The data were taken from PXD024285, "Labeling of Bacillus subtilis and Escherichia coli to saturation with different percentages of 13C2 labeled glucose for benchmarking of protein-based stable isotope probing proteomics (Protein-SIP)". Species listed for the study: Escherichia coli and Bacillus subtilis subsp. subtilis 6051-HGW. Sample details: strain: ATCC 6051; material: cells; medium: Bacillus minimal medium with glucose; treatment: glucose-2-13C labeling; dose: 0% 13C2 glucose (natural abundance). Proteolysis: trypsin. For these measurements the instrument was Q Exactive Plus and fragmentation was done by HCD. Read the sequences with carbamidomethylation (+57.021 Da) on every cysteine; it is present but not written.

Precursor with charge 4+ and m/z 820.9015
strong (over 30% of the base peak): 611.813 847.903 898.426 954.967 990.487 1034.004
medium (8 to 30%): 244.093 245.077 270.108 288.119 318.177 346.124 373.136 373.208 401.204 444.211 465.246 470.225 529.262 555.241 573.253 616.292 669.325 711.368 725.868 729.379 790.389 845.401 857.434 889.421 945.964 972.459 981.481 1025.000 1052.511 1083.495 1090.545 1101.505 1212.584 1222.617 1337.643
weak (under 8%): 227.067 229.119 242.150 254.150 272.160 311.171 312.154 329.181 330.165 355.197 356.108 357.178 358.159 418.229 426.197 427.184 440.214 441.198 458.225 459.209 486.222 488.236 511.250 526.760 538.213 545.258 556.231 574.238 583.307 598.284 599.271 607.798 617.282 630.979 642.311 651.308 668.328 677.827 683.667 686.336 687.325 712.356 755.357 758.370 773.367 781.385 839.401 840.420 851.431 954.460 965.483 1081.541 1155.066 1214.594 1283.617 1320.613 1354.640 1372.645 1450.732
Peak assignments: y3 = 318.177, y4 = 465.246, y7 = 851.431, y8 = 965.483, y9 = 1052.511, y9 2+ = 526.760, y10 2+ = 583.307, y11 = 1222.617, y11 2+ = 611.813, y12 = 1337.643, y12 2+ = 669.325, y13 = 1450.732, y13 2+ = 725.868, y14 2+ = 790.389, y15 2+ = 847.903, y16 2+ = 898.426, y17 2+ = 954.967, y18 2+ = 990.487, y19 2+ = 1034.004, y20 2+ = 1090.545, y21 2+ = 1155.066, y22 2+ = 1212.584, b3 = 288.119, b4 = 401.204, b5 = 529.262, b6 = 616.292, b7 = 729.379, b8 = 857.434, b9 = 972.459, b10 = 1101.505, b11 = 1214.594, y12-NH3 = 1320.613, y14-H2O 2+ = 781.385, y16-H2O 2+ = 889.421, y17-H2O 2+ = 945.964, y18-H2O 2+ = 981.481, y19-H2O 2+ = 1025.000, y20-H2O 2+ = 1081.541, b3-H2O = 270.108, b5-H2O = 511.250, b6-H2O = 598.284, b6-NH3 = 599.271, b7-H2O = 711.368, b7-NH3 = 712.356, b9-H2O = 954.460, b10-H2O = 1083.495, b12-H2O = 1283.617, b13-H2O = 1354.640, a4 = 373.208, int DE-H2O = 227.067, int DL = 229.119, int LQ = 242.150, int QD = 244.093, int DE = 245.077, int ISA-H2O = 254.150, int ISA = 272.160, int LQS-H2O = 311.171, int TDL-H2O = 312.154, int LQS = 329.181, int TDL = 330.165, int TDE = 346.124, int DLQ = 357.178, int DEI = 358.159, int QDE = 373.136, int DLQS = 444.211, int TDLQ = 458.225, int LTDE = 459.209, int IQDE = 486.222
Sequence: ATDLQSIQDEISALTDEIDGISNRTEFNGK
Probability correct: 0.99
Close rivals: -
Elemental formula: C137H222N38O55
Theoretical neutral mass: 3279.5743 Da
Precursor mass error: +0.8 ppm
Intensity explained: 86%
Bonds covered: 23 of 29
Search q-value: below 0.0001
Protein: Flagellin (hag, P02968)
Position in protein: 106-135
Species: Bacillus subtilis
Observed mass: 3279.577 Da
Residues whose order the peaks leave open: A1-D3, R24-E26, N28-K30